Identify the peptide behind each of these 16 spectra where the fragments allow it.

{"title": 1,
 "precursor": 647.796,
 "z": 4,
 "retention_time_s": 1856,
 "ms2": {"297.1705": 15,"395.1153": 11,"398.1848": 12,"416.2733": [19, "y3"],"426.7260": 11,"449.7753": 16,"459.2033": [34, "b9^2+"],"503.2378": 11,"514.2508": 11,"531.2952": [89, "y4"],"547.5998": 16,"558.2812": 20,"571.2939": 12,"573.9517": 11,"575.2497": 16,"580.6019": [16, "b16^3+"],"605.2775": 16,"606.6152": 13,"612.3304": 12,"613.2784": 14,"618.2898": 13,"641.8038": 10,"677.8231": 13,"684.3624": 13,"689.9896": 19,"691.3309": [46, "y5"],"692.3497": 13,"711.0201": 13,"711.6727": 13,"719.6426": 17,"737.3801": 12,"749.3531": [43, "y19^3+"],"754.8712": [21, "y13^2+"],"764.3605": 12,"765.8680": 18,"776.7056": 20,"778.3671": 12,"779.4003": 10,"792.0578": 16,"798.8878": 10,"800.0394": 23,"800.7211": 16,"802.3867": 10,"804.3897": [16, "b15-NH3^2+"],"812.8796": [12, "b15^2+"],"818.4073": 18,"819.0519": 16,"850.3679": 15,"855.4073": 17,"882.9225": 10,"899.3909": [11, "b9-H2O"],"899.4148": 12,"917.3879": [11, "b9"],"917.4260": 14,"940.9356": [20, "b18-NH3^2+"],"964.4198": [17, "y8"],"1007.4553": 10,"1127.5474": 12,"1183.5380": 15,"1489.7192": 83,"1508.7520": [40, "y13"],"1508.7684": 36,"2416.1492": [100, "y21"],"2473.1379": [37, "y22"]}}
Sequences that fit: {"N[Deamidated]GGIDTDKDYPYKGVDGTC[Carbamidomethyl]DQIR": 0.85}

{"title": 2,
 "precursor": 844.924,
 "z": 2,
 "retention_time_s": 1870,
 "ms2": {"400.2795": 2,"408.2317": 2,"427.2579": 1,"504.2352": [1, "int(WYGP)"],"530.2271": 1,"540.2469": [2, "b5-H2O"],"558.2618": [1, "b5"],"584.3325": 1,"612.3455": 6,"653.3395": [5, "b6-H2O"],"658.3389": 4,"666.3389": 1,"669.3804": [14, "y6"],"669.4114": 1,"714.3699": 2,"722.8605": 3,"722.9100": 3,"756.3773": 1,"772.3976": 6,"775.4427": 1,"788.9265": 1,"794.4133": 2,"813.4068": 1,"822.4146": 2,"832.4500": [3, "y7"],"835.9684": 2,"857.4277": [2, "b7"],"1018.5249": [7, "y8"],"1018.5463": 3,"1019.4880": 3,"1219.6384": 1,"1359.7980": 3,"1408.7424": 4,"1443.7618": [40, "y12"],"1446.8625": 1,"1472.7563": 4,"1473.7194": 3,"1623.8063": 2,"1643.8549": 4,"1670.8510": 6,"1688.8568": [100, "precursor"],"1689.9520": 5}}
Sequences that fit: {"[Carbamidomethyl]-STPQSIWYGPDRPK": 0.35}

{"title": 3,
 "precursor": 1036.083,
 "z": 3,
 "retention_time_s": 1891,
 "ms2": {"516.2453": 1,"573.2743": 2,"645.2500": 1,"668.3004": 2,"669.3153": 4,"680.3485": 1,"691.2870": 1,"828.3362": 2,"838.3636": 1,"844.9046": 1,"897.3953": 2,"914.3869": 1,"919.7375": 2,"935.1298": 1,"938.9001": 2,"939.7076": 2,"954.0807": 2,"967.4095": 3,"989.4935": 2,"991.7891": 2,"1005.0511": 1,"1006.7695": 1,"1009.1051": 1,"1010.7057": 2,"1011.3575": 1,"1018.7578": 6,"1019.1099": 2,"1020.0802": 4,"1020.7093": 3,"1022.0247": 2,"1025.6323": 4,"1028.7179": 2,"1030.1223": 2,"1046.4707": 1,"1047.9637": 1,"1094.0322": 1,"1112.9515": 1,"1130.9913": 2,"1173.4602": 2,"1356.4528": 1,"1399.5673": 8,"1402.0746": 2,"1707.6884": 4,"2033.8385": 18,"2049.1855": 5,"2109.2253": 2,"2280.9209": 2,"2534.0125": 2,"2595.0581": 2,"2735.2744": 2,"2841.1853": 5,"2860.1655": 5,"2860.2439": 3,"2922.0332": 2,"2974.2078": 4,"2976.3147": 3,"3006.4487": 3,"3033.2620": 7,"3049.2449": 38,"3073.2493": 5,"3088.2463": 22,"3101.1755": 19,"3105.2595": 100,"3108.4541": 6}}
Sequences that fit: unidentified

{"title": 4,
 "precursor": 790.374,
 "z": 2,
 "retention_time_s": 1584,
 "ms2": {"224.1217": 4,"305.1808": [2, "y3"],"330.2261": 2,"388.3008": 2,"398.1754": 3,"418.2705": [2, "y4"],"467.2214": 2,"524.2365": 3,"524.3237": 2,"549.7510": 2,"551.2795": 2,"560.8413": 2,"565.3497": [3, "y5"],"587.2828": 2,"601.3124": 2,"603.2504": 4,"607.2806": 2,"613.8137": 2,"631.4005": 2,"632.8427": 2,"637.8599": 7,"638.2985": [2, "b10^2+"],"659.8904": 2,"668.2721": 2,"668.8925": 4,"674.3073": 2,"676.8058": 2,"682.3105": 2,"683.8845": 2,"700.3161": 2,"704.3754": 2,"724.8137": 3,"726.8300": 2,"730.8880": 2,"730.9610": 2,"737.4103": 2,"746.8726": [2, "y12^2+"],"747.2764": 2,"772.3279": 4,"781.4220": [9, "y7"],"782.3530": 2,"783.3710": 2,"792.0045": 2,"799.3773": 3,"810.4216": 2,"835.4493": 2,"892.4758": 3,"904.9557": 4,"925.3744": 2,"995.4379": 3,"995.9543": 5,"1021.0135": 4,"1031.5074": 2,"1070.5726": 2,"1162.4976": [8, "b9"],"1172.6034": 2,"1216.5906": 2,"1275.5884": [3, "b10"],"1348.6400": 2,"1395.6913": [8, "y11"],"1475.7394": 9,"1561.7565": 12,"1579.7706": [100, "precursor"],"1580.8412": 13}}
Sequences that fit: {"SPYQEH[Carbamidomethyl]TDFLASK": 0.30, "SPYQE[Carbamidomethyl]HTDFLASK": 0.10}

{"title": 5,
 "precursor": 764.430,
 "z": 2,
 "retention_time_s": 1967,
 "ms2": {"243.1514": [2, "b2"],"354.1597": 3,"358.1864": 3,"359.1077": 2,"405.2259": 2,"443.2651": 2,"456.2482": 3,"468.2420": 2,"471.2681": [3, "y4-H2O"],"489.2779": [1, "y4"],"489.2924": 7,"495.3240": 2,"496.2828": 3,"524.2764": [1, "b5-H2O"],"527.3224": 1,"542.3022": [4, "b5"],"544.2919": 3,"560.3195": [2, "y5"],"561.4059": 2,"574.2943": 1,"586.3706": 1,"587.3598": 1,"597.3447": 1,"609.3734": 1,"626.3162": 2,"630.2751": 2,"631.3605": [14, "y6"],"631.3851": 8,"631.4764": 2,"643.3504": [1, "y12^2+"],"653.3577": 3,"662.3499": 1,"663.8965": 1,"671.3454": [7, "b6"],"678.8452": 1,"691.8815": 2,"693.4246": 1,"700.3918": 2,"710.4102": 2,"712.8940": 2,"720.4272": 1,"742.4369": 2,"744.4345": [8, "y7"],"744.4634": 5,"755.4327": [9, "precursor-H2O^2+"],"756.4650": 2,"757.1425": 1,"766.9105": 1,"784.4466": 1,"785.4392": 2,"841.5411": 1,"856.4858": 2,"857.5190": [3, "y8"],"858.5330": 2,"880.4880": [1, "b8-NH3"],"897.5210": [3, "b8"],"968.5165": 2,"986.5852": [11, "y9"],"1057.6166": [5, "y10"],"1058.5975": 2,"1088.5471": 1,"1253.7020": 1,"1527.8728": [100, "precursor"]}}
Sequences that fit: {"[Carbamidomethyl]-GKDLAELIAAGREK": 0.35, "GK[Carbamidomethyl]DLAELIAAGREK": 0.35}

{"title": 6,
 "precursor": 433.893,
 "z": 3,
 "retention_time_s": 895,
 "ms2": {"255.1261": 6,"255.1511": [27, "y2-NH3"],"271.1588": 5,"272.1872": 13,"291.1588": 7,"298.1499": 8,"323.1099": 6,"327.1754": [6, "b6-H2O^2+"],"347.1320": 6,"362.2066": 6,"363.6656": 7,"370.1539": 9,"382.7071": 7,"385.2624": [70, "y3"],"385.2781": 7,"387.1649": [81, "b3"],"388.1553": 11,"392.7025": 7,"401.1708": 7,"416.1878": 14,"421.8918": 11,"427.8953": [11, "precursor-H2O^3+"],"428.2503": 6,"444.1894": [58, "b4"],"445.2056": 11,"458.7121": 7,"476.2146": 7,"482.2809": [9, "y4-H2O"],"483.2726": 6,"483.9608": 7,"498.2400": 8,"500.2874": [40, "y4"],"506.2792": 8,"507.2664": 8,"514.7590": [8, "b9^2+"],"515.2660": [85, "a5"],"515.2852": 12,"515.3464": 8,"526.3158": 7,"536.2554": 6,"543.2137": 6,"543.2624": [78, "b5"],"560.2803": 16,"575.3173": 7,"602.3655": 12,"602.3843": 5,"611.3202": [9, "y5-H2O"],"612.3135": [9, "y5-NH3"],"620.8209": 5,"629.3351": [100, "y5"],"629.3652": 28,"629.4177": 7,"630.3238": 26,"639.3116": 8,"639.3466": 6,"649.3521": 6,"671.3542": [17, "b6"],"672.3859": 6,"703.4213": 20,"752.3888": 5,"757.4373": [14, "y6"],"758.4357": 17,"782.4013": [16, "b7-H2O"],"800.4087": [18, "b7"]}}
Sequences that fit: {"RDN[Deamidated]GVKEDIPR": 0.98}

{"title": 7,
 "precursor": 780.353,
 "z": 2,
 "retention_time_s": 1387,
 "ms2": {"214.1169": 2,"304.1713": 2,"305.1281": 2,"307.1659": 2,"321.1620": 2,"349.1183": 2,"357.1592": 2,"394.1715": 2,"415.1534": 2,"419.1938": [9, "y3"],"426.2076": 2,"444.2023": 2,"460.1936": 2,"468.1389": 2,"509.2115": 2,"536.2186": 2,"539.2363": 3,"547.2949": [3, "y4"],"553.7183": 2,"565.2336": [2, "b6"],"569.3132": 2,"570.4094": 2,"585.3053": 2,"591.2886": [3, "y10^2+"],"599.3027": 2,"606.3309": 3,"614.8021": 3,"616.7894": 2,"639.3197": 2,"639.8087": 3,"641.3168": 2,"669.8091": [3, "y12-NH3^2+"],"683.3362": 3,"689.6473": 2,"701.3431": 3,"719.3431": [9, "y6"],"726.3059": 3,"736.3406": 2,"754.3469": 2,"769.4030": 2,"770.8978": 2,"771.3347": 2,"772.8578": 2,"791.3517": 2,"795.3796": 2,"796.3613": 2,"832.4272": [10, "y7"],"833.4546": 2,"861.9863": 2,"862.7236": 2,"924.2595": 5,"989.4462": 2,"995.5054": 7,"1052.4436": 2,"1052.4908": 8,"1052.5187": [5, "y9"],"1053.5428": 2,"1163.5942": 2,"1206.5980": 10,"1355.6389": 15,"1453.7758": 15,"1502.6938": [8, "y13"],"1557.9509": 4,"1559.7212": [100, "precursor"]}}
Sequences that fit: {"GFSSEGYIDGKN[Deamidated]ER": 0.90}

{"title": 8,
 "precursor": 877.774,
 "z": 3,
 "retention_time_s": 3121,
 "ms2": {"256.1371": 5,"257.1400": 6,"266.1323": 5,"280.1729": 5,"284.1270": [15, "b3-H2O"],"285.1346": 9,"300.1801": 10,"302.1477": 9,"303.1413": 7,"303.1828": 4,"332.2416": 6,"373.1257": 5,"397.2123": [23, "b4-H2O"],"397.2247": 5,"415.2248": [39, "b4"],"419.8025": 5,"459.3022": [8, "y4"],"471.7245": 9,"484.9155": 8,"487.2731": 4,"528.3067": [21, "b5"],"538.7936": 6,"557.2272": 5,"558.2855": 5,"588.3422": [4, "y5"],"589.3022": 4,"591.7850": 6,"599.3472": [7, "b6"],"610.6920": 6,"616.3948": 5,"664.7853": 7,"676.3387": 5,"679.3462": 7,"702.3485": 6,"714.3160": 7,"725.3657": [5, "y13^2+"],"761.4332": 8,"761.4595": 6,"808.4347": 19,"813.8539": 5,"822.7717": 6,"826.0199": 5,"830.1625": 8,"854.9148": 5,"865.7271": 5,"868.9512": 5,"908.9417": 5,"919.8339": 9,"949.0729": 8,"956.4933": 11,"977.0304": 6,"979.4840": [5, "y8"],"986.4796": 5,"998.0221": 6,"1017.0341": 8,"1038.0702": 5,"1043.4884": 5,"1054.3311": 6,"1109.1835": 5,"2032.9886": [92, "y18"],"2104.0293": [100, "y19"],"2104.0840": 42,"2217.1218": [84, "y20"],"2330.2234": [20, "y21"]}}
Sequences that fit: {"[Acetyl]-ASTLIAPEVEEKGGEVEDFEQLAK": 0.35}

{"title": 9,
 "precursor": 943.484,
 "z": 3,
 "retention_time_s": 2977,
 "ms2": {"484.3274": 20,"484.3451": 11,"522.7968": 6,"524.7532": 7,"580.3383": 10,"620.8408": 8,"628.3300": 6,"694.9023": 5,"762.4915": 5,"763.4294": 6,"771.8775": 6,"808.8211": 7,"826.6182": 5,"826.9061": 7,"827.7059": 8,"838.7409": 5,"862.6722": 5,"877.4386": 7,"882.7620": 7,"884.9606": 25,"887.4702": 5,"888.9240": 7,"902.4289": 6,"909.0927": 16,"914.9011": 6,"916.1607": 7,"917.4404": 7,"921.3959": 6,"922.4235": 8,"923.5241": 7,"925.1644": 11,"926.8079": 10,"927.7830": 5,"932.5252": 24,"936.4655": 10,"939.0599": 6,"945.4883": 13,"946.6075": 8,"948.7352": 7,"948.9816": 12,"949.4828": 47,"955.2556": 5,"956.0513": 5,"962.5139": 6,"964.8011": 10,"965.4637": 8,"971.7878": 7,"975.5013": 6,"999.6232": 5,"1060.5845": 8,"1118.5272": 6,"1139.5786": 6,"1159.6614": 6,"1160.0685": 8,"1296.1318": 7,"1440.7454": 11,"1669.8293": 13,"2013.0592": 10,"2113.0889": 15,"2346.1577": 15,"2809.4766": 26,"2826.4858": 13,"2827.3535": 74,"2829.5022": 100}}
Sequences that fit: no reliable match

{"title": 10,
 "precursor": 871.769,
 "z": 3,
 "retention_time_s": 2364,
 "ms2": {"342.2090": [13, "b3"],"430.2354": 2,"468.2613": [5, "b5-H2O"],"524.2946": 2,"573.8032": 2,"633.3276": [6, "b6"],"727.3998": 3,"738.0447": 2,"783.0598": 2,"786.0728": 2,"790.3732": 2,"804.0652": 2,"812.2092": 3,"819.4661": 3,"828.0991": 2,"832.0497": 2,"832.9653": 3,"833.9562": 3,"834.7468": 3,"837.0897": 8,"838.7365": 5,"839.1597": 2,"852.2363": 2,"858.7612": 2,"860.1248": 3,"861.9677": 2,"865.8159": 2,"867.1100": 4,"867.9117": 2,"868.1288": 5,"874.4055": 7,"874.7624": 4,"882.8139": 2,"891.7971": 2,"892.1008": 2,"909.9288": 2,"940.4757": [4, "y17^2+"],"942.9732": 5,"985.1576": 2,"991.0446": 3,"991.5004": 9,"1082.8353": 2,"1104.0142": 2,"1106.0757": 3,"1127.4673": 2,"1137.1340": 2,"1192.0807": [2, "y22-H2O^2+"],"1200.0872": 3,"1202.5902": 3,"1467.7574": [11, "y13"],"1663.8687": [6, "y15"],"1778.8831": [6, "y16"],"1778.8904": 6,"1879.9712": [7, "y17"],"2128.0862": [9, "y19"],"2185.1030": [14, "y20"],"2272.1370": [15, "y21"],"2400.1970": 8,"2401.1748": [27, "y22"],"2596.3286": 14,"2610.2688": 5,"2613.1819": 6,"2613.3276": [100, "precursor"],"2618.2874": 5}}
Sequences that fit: {"LVESGFTTDPVTIEN[Deamidated]KGSTPQTYK": 0.50, "LVESGFTTDPVTIENKGSTPQ[Deamidated]TYK": 0.20}

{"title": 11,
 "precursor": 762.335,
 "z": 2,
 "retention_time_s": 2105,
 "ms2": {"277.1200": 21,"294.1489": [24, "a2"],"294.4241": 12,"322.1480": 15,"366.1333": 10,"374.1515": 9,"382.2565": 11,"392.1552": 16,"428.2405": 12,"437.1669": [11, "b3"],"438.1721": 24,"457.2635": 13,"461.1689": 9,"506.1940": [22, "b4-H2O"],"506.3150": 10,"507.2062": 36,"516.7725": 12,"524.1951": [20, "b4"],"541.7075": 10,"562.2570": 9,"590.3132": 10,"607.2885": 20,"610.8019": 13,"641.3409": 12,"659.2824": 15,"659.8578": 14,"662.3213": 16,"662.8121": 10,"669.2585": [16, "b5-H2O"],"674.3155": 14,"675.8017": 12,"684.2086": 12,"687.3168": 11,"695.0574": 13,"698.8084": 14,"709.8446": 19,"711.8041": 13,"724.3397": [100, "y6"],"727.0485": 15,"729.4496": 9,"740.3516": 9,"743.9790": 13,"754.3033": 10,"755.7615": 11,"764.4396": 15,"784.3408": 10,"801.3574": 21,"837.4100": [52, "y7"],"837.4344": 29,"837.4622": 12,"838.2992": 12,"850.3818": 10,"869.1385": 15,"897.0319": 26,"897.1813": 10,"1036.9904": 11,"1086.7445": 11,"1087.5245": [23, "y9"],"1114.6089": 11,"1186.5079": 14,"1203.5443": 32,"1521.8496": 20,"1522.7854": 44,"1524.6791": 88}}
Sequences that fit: {"[Carbamidomethyl]-TYDSYLGDDYVR": 0.35, "TYD[Carbamidomethyl]SYLGDDYVR": 0.05}

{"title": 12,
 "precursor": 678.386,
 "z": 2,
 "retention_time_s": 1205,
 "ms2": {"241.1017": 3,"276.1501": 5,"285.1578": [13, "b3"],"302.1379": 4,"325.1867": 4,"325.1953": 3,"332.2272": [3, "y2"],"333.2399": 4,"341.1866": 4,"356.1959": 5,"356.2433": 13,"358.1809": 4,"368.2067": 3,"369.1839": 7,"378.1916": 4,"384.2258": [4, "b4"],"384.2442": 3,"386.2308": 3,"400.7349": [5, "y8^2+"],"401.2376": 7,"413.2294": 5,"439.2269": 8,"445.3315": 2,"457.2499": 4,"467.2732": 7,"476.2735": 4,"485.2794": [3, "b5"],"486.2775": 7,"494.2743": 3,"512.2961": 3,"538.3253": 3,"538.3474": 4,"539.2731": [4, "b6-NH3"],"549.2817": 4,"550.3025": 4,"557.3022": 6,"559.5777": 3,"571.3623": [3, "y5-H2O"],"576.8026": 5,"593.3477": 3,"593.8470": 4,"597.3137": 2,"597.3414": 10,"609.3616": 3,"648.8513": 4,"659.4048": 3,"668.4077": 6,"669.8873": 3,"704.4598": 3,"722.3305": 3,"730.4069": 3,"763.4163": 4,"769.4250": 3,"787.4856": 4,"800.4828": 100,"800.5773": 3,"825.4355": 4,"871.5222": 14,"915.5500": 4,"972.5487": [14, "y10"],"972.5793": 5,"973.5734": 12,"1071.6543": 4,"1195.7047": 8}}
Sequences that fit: {"AVNVTAPGGGSLK[Carbamidomethyl]K": 0.35}

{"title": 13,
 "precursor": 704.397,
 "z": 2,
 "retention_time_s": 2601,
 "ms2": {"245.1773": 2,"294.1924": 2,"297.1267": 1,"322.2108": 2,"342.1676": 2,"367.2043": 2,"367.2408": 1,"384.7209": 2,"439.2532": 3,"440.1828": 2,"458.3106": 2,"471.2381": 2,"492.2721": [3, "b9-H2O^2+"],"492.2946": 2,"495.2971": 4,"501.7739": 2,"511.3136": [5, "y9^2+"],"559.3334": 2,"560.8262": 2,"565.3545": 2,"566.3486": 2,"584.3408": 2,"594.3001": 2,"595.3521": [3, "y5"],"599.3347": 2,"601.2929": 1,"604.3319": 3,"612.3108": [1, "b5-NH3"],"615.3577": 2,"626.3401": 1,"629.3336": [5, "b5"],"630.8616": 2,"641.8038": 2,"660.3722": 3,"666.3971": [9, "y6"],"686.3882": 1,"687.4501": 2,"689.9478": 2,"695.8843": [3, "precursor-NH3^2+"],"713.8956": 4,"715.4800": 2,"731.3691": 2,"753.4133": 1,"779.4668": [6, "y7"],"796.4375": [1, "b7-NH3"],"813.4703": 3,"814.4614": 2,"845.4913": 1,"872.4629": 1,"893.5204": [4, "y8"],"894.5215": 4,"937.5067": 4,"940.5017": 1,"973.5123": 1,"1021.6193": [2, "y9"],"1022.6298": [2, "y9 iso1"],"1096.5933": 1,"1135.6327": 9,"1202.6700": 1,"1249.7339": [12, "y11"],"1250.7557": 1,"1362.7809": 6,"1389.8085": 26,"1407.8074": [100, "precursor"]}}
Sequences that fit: {"[Carbamidomethyl]-TLDKNLATSLFK": 0.40}

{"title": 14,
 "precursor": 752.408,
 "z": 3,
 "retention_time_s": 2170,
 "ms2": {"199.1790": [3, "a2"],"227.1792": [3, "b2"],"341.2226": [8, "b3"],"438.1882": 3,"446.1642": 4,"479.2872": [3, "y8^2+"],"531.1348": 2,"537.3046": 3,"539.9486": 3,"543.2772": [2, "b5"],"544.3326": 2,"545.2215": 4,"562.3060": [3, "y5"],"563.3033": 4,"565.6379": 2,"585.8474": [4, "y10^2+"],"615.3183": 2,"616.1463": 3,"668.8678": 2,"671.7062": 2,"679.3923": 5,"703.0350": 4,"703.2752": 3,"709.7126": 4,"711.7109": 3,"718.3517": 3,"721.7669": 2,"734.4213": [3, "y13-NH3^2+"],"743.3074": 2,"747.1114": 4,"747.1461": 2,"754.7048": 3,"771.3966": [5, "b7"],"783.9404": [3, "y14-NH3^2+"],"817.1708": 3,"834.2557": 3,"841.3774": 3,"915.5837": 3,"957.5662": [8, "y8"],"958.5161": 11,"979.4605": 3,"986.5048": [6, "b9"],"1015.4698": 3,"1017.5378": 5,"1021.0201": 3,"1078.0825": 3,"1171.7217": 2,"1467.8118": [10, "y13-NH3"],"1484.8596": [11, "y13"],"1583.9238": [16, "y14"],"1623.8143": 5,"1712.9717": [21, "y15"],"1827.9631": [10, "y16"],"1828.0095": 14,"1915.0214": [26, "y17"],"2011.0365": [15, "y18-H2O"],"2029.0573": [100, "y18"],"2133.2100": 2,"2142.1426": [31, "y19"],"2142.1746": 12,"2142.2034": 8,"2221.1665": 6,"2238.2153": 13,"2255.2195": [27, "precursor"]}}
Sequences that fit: {"IINSDEVQSVVNPIK[Carbamidomethyl]DGSKR": 0.35}

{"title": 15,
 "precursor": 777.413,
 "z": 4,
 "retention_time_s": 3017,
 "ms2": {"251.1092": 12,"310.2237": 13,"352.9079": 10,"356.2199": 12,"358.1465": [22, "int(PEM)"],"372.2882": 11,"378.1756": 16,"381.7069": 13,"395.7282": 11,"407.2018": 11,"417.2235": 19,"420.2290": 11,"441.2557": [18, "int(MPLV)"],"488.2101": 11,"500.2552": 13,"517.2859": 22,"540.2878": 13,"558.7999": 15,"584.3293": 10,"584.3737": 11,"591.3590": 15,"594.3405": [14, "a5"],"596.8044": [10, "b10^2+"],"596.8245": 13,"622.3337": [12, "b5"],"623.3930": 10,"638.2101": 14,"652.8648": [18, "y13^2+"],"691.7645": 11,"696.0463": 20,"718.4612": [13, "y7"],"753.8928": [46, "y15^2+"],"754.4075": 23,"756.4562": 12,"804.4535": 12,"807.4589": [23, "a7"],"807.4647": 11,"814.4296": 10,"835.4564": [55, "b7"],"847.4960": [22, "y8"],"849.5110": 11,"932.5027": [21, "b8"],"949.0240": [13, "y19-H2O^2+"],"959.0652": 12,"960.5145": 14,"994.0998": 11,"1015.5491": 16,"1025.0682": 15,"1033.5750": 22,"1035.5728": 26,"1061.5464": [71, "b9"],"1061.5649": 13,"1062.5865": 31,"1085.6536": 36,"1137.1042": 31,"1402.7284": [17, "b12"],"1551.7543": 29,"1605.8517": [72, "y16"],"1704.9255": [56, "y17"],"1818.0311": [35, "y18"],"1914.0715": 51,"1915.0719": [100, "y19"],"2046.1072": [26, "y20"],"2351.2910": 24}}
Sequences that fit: {"GH[Carbamidomethyl]KIENVPEMPLVVSDSAEAVEKTSAAIK": 0.15, "GHK[Carbamidomethyl]IENVPEMPLVVSDSAEAVEKTSAAIK": 0.15, "GHKIE[Carbamidomethyl]NVPEMPLVVSDSAEAVEKTSAAIK": 0.05}

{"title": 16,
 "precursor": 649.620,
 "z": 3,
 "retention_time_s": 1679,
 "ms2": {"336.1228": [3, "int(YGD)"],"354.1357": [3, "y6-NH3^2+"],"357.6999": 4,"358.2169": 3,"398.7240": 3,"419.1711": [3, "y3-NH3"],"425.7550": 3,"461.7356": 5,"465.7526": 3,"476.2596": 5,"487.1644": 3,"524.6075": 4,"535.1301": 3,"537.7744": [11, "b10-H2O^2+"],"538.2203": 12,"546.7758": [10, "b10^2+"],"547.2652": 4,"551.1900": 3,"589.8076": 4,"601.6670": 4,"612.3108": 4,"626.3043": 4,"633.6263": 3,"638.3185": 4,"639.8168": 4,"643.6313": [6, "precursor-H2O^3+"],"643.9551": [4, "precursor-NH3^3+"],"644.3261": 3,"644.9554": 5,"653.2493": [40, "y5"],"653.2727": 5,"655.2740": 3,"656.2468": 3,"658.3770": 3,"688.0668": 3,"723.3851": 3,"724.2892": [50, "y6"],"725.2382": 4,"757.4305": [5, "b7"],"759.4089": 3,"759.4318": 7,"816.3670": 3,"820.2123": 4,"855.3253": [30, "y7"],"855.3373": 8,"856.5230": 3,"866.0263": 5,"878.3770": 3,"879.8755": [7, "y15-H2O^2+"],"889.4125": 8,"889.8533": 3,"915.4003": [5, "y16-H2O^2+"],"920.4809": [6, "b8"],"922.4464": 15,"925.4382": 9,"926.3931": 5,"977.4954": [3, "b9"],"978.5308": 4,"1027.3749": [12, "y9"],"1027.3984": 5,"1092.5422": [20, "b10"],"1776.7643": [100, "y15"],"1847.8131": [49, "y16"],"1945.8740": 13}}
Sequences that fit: {"VASLRETYGDMAGC[Carbamidomethyl]C[Carbamidomethyl]EK": 0.40}

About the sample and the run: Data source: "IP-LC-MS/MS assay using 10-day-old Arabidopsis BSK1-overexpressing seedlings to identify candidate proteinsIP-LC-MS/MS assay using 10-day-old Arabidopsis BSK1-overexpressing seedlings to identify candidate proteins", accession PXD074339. The sample derives from Arabidopsis thaliana. Sample conditions: material: seedlings; time: 10 days; extract: anti-GFP immunoprecipitation. The protein sample was treated with trypsin for digestion. Fragmentation was carried out by CID, with timsTOF Pro as the instrument.